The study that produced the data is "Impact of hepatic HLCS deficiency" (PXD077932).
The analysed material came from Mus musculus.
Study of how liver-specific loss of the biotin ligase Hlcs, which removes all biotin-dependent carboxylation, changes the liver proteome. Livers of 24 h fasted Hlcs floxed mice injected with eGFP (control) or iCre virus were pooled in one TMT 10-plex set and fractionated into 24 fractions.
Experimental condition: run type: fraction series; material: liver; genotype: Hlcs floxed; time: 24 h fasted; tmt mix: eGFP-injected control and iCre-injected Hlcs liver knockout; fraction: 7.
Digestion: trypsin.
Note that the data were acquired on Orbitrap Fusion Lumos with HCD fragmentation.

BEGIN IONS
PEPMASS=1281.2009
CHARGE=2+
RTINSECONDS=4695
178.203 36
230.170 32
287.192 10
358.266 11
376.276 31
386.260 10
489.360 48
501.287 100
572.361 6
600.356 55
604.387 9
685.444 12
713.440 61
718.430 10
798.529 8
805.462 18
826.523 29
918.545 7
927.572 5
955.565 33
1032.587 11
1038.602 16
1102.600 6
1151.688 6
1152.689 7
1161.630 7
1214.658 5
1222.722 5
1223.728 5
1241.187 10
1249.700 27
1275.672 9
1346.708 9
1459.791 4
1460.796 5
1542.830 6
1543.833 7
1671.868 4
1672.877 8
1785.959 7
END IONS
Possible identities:
1) (+229.16)-GVDVIIEM(+15.99)LANENLSNDLK(+229.16)	99%
Modified residues: a TMT 6/10/11-plex tag on the N-terminus, oxidation on M8 and a TMT 6/10/11-plex tag on K19
Chemical formula: C105[13C]8H191N25[15N]2O37S
Calculated monoisotopic mass: 2560.3824 Da
Mass error: +1.9 ppm
Explained intensity: 88%
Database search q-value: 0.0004
Protein match: Quinone oxidoreductase (Cryz, P47199)
Taxon: Mus musculus
Measured neutral mass: 2560.387 Da
Order taken from the database: none
Peaks accounted for:
y1	376.276
y2	489.360
y3	604.387
y4	718.430
y5	805.462
y6	918.545
y7	1032.587
y8	1161.630
y9	1275.672
y10	1346.708
y11	1459.791
b1	287.192
b2	386.260
b3	501.287
b4	600.356
b5	713.440
b6	826.523
b7	955.565
b8	1102.600
y12-CH4SO	1542.830
y13-CH4SO	1671.868
b8-CH4SO	1038.602
b9-CH4SO	1151.688
b10-CH4SO	1222.722
a2	358.266
a4	572.361
a5	685.444
a6	798.529
a7	927.572
whole tag	230.170
b9-CH4SO M+1	1152.689
b10-CH4SO M+1	1223.728
y11 M+1	1460.796
y12-CH4SO M+1	1543.833
y13-CH4SO M+1	1672.877